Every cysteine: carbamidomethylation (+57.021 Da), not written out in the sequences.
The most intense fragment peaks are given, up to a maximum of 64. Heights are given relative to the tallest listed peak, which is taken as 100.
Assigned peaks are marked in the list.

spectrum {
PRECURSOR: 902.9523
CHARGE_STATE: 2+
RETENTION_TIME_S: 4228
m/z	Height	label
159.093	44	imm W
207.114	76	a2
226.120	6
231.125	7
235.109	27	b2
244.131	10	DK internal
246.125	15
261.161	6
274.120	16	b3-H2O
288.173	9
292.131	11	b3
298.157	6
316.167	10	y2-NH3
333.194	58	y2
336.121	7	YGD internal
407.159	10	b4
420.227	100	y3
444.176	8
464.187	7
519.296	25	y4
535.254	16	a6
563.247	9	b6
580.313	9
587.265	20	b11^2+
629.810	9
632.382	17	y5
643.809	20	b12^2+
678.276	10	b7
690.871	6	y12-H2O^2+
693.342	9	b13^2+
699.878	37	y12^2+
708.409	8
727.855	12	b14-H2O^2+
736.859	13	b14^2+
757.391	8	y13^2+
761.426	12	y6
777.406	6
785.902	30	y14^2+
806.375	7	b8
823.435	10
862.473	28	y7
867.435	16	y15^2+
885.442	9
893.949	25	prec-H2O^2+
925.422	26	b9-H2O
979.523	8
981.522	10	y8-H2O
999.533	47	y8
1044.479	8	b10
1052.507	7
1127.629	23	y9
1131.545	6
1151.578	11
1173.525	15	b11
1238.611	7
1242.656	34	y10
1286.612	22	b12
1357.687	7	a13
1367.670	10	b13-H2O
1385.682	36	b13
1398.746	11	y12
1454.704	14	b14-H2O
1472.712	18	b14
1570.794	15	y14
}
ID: AYGDGVDKHTELVSWK, 0.99
Molecular formula: C81H121N21O26; Bonds covered: 13 of 15; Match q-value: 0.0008; Measured neutral mass: 1803.890 Da

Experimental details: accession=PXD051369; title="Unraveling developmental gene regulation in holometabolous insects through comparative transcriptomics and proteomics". Biological source: Bombyx mori. Sample conditions: material: whole animal; time: egg, freshly laid (white); stage: egg. enzyme=trypsin. Peptides were fragmented with HCD and the spectra were recorded on Orbitrap Exploris 480.